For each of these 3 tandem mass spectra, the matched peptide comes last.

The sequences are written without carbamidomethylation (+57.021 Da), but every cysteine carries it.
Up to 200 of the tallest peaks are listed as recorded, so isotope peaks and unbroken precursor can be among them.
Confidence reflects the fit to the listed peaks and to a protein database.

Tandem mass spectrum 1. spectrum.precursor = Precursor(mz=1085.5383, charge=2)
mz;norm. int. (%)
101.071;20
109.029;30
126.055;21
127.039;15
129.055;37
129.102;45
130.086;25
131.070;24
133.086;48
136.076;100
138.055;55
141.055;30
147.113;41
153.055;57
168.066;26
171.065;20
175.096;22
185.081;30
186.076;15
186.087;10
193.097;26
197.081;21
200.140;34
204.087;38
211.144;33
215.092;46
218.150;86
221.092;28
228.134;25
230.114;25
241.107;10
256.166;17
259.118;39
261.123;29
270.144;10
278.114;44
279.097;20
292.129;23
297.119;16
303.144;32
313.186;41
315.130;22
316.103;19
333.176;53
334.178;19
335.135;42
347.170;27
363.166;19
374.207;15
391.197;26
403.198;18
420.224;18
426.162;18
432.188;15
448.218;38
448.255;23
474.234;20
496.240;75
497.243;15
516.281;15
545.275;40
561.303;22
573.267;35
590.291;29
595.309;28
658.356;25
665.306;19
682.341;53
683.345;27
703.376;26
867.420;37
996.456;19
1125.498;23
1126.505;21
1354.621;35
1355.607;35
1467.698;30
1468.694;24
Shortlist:
  AALGYNILTQEEGQSVYDAK - confident
Error: +1.4 ppm
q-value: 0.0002
Organism: Rattus norvegicus
Peak identities: 147.113 y1, 218.150 y2, 333.176 y3, 496.240 y4, 595.309 y5, 682.341 y6, 867.420 y8, 996.456 y9, 1125.498 y10, 1354.621 y12, 1467.698 y13, 256.166 b3, 313.186 b4, 590.291 b6, 703.376 b7, 129.102 y1-H2O, 130.086 y1-NH3, 200.140 y2-H2O, 665.306 y6-NH3, 573.267 b6-NH3, 297.119 int EGQ-H2O, 315.130 int EGQ, 334.178 int LGY, 335.135 int GYN, 391.197 int YNI, 448.218 int LGYN, 101.071 immonium Q, 136.076 immonium Y, 497.243 y4+i, 683.345 y6+i, 1126.505 y10+i, 1468.694 y13+i

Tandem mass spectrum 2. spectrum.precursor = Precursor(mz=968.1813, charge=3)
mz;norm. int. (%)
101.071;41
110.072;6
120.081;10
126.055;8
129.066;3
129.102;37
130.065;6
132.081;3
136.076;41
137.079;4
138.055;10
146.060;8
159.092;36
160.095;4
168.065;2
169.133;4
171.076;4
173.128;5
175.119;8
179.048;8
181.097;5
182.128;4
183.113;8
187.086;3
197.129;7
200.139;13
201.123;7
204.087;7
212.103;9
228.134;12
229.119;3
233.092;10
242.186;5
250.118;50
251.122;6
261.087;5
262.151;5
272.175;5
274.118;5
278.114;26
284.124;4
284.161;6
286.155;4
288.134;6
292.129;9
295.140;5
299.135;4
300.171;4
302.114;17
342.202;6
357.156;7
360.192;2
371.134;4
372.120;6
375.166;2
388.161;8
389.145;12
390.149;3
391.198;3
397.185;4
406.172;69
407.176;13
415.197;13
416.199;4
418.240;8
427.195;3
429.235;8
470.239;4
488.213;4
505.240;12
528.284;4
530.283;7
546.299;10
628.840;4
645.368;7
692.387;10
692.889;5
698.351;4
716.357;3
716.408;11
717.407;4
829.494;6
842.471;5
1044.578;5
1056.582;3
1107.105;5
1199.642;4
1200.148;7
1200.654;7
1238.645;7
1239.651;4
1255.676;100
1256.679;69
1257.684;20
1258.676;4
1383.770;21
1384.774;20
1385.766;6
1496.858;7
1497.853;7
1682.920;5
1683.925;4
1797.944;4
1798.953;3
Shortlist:
  NYQVWTSLLDWLKPNSQLAVQGVSR - confident
Error: +2.9 ppm
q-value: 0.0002
Organism: Rattus norvegicus
Peak identities: 175.119 y1, 262.151 y2, 418.240 y4, 546.299 y5, 645.368 y6, 716.408 y7, 829.494 y8, 1044.578 y10, 1255.676 y12, 1383.770 y13, 692.387 y13²⁺, 1496.858 y14, 1682.920 y15, 1797.944 y16, 1199.642 y21²⁺, 278.114 b2, 406.172 b3, 505.240 b4, 528.284 y5-H2O, 1238.645 y12-NH3, 261.087 b2-NH3, 388.161 b3-H2O, 389.145 b3-NH3, 488.213 b4-NH3, 250.118 a2, 173.128 int SL-CO, 183.113 int SL-H2O, 200.139 int QV-CO, 201.123 int SL, 212.103 int PN, 228.134 int QV, 229.119 int LD, 242.186 int LK, 272.175 int WL-CO, 274.118 int DW-CO, 286.155 int VW, 288.134 int WT, 292.129 int YQ, 299.135 int PNS, 300.171 int WL, 302.114 int DW, 342.202 int LLD, 357.156 int WTS-H2O, 375.166 int WTS, 391.198 int YQV, 415.197 int LDW, 427.195 int PNSQ, 429.235 int SLLD, 101.071 immonium Q, 136.076 immonium Y, 159.092 immonium W, 137.079 immonium Y+i, 160.095 immonium W+i, 251.122 a2+i, 390.149 b3-NH3+i, 407.176 b3+i, 416.199 int LDW+i, 692.889 y13²⁺+i, 717.407 y7+i, 1200.148 y21²⁺+i, 1200.654 y21²⁺+2i, 1239.651 y12-NH3+i, 1256.679 y12+i, 1257.684 y12+2i, 1384.774 y13+i, 1385.766 y13+2i, 1497.853 y14+i, 1683.925 y15+i, 1798.953 y16+i

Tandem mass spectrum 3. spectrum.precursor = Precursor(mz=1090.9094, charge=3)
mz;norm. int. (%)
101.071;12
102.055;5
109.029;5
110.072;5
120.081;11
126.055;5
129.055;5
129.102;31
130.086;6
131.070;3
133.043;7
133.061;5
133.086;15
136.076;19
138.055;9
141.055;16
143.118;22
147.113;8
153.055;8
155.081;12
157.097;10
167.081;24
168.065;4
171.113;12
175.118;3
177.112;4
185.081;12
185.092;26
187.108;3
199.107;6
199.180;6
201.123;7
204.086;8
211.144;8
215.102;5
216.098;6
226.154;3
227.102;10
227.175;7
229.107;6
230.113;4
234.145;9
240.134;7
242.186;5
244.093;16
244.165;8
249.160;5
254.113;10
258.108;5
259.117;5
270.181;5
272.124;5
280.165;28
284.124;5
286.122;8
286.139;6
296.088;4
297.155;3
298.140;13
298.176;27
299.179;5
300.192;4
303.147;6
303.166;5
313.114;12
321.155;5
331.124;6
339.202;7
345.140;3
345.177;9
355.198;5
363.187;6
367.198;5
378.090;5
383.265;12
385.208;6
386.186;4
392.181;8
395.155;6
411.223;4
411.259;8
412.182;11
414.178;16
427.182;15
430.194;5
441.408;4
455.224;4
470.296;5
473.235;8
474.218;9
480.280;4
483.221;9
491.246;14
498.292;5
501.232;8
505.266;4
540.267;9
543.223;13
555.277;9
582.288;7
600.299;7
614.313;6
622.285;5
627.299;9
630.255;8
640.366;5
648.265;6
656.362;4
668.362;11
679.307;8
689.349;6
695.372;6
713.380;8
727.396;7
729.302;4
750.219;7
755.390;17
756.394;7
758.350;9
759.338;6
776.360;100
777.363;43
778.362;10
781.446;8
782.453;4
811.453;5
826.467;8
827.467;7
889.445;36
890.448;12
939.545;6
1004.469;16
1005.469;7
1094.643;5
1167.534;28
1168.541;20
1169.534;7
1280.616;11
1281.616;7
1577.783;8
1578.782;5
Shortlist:
  AVDQSVLLLKPEAELSPSLIYDLPGMQESK - confident
Error: -1.3 ppm
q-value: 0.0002
Organism: Rattus norvegicus
Peak identities: 147.113 y1, 234.145 y2, 363.187 y3, 491.246 y4, 622.285 y5, 679.307 y6, 776.360 y7, 889.445 y8, 1004.469 y9, 1167.534 y10, 1280.616 y11, 1577.783 y14, 171.113 b2, 286.139 b3, 501.232 b5, 600.299 b6, 713.380 b7, 826.467 b8, 939.545 b9, 129.102 y1-H2O, 130.086 y1-NH3, 345.177 y3-H2O, 473.235 y4-H2O, 474.218 y4-NH3, 758.350 y7-H2O, 759.338 y7-NH3, 483.221 b5-H2O, 582.288 b6-H2O, 695.372 b7-H2O, 143.118 a2, 254.113 int SPS-H2O, 272.124 int SPS, 280.165 int LSP-H2O, 286.122 int PGM, 298.140 int PEA, 298.176 int LSP, 300.192 int SVL, 313.114 int DQS-H2O, 331.124 int DQS, 345.140 int QES, 355.198 int KPE, 385.208 int LSPS, 392.181 int IYD, 411.259 int PSLI, 414.178 int PGMQ, 427.182 int PEAE, 430.194 int VDQS, 505.266 int LIYD, 540.267 int PEAEL, 543.223 int PGMQE, 627.299 int PEAELS, 630.255 int PGMQES, 689.349 int PSLIYD, 101.071 immonium Q, 102.055 immonium E, 136.076 immonium Y, 299.179 int LSP+i, 777.363 y7+i, 778.362 y7+2i, 827.467 b8+i, 890.448 y8+i, 1005.469 y9+i, 1168.541 y10+i, 1169.534 y10+2i, 1281.616 y11+i, 1578.782 y14+i

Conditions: The specimen is from Rattus norvegicus. Scent marks, urine or clitoral gland extracts diluted in 25 mM ammonium bicarbonate, in-solution trypsin digestion; nanoLC C18 (50 cm) 3-40% acetonitrile gradient, Q Exactive or Q Exactive HF, DDA top-10 HCD, label-free quantification. Recorded for this sample: method: nanoLC-MS/MS, data-dependent acquisition, label-free. The digestion used trypsin.